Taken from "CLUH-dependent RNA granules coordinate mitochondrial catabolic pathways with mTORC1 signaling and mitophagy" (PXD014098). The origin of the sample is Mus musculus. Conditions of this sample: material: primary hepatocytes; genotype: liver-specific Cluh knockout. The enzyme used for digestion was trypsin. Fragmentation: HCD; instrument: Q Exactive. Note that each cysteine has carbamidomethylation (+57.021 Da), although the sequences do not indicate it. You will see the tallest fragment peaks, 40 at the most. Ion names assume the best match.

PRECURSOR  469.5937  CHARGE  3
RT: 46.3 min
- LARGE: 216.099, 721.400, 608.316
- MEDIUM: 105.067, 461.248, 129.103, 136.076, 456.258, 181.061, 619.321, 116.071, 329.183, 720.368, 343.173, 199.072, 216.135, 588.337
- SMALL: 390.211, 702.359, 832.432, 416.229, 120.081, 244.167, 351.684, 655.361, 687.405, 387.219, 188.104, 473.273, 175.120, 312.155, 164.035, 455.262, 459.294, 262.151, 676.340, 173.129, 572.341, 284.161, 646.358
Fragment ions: {"y1 +P": 116.07, "y2 +K": 244.17, "y4 +SK": 459.29, "y5 +E": 588.34, "y6 +V": 687.41, "b3 +RAD": 343.17, "b4 +L": 456.26, "b5 +Y": 619.32, "b6 +T": 720.37, "b11++": 646.36, "b6-H2O": 702.36, "b6-H2O++": 351.68, "int(ESKK)": 473.27, "Imm-Y": 136.08}
Candidate peptides:
#1 RADLYTVESKKP, 0.99
Theoretical neutral mass: 1405.7565 Da | Precursor mass error: +1.9 ppm | Matched intensity: 24% | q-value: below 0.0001 | Protein's organism: Mus musculus | Measured neutral mass: 1405.759 Da | Residues whose order the peaks leave open: R1-D3, S9-K10
Probable co-eluting peptide: SQLFAQSR, 2+, precursor 468.75. Ions: y1 175.12, b2 216.10, y2 262.15, b3 329.18, y3 390.21, y4 461.25, y5 608.32, y6 721.40